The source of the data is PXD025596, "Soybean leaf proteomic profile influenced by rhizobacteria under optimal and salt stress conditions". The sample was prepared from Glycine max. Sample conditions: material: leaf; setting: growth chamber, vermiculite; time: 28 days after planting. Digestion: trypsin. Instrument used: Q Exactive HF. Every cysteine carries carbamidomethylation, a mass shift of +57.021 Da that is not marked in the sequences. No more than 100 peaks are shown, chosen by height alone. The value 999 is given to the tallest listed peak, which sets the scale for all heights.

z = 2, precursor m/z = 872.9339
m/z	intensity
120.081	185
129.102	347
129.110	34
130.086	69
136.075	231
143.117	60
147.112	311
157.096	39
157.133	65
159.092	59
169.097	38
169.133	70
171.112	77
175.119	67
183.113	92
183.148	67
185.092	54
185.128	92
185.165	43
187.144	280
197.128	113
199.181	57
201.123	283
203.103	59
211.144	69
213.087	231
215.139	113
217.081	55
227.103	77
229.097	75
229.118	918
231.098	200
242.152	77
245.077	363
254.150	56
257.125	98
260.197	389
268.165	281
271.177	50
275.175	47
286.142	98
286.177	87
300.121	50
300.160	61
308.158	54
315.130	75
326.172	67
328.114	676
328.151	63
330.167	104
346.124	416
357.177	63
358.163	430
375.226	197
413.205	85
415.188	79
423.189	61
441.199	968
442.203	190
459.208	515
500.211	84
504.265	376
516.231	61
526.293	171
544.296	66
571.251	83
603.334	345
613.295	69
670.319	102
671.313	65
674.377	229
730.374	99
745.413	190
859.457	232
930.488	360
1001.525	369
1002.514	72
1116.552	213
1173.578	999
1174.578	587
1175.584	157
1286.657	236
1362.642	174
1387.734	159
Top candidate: IDETIGDAANAAVEDIK
ID confidence: very high
Elemental formula: C73H121N19O30
Matched intensity: 77%
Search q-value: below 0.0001
Source protein: glycerophosphodiester phosphodiesterase (LOC100811399, I1JJF7)
Residues: 554-570
Taxon: Glycine max
Residues the ladder does not order: I1-D2
Marked peaks: y12 at 1173.58, b4-H2O at 441.20, b2 at 229.12, int(DET-H2O) at 328.11, y12 iso1 at 1174.58, b4 at 459.21, b3 at 358.16, int(DET) at 346.12, y2 at 260.20, y4 at 504.27, y10 at 1001.53, int(DE) at 245.08, y9 at 930.49, y1-H2O at 129.10, y5 at 603.33, y1 at 147.11, a2 at 201.12, int(TI-CO) at 187.14, y13 at 1286.66, y8 at 859.46, int(ET-H2O) at 213.09, y6 at 674.38, y11 at 1116.55, int(ET) at 231.10, y3 at 375.23, b4-H2O iso1 at 442.20, y7 at 745.41, y12 iso2 at 1175.58, int(TI) at 215.14, int(TI-H2O) at 197.13, a3 at 330.17, int(IGD) at 286.14, int(AAN) at 257.13, int(IG) at 171.11, int(AAV) at 242.15, int(GDAA) at 315.13, y1-NH3 at 130.09, int(IGDA) at 357.18, int(IG-CO) at 143.12, int(ET-CO) at 203.10, int(DE-CO) at 217.08